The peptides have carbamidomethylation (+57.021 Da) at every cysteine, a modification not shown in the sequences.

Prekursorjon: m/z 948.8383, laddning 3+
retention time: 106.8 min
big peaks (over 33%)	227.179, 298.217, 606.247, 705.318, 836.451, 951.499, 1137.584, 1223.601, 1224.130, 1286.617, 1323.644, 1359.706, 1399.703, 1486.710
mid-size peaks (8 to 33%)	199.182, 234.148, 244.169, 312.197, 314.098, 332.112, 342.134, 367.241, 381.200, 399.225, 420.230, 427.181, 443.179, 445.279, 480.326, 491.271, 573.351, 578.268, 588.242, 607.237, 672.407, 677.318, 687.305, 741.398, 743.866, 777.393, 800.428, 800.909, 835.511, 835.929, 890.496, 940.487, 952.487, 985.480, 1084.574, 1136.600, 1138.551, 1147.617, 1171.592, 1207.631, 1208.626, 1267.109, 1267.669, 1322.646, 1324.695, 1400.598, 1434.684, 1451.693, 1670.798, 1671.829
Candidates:
#1 TPLSPPTNLHLEANPDTGVLTVSWER - 40%
#2 none of these - 60%
Measured neutral mass: 2843.493 Da
What each peak is:
  312.20 b3
  399.23 b4
  777.39 y6
  1147.62 y10
  1223.60 y22^2
  1359.71 y12

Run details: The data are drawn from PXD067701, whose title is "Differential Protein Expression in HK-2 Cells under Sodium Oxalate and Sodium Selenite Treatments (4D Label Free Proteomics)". The biological source of the sample is Homo sapiens. Recorded for this sample: strain: HK-2; material: cells; treatment: sodium oxalate. Cleavage enzyme: trypsin. Instrument and fragmentation method: Q Exactive, HCD.